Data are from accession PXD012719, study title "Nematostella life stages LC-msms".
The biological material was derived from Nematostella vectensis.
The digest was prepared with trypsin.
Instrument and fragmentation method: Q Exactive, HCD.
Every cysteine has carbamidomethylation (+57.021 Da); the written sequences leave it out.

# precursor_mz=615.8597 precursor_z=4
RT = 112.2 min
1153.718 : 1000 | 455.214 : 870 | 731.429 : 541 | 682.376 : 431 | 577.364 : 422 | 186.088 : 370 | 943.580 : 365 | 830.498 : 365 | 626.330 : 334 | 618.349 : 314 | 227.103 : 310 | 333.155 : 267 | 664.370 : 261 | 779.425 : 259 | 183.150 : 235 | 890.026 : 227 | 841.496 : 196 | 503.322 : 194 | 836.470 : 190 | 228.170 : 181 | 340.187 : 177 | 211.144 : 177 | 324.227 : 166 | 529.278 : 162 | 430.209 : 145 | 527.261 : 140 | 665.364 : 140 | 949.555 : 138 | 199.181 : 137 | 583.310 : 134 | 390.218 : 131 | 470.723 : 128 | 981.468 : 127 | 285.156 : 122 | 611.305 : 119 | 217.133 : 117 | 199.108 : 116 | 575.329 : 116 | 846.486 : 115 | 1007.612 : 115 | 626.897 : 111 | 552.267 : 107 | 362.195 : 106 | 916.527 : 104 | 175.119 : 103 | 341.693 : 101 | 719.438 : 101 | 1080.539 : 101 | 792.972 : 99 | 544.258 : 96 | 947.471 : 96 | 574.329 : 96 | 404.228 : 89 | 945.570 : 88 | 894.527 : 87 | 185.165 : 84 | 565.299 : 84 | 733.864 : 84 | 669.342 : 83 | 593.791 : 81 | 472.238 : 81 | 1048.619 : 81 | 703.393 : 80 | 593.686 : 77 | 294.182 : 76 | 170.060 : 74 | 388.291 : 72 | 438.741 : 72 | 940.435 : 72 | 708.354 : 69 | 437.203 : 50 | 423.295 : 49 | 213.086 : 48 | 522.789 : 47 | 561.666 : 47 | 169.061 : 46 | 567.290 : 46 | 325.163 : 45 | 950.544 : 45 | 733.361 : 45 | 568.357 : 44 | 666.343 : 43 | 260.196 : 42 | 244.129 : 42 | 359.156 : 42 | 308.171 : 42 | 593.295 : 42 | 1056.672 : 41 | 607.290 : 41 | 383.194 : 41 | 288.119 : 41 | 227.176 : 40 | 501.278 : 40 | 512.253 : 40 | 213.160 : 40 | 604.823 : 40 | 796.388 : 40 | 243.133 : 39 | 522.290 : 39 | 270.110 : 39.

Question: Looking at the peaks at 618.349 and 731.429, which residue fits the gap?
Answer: Gap 113.080: leucine or isoleucine (L/I), residue mass 113.084.

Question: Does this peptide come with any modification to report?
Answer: No modification to report.

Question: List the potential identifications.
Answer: VKPELDPPFGQVPLLVIDDKIK, probability 0.99

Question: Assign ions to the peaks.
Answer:
260.196 → y2
388.291 → y3
503.322 → y4
618.349 → y5
731.429 → y6
830.498 → y7
943.580 → y8
1056.672 → y9
1153.718 → y10
577.364 → y10 2+
626.897 → y11 2+
719.438 → y13 2+
792.972 → y14 2+
841.496 → y15 2+
890.026 → y16 2+
593.686 → y16 3+
228.170 → b2
682.376 → b6
341.693 → b6 2+
779.425 → b7
390.218 → b7 2+
438.741 → b8 2+
604.823 → b11 2+
568.357 → y10-H2O 2+
211.144 → b2-NH3
664.370 → b6-H2O
185.165 → int(LV-CO)
186.088 → int(GQ)
199.108 → int(PE-CO)
199.181 → int(LL-CO)
213.086 → int(DP)
213.160 → int(LV)
227.103 → int(PE)
227.176 → int(LL)
243.133 → int(EL)
244.129 → int(DK)
285.156 → int(GQV)
324.227 → int(PLL)
333.155 → int(FGQ)
340.187 → int(PEL)
359.156 → int(DDK)
423.295 → int(VPLL)
430.209 → int(PFGQ)
455.214 → int(PELD)
472.238 → int(IDDK)
527.261 → int(PPFGQ)
529.278 → int(PFGQV)
552.267 → int(PELDP)
626.330 → int(PPFGQV)

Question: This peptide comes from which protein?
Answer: Glutathione transferase (NEMVEDRAFT_v1g113255, A7SCI4), residues 43 to 64.

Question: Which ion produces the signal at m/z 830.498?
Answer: The peak at m/z 830.498 belongs to y7, i.e. the last 7 residues (VIDDKIK), charge 1+.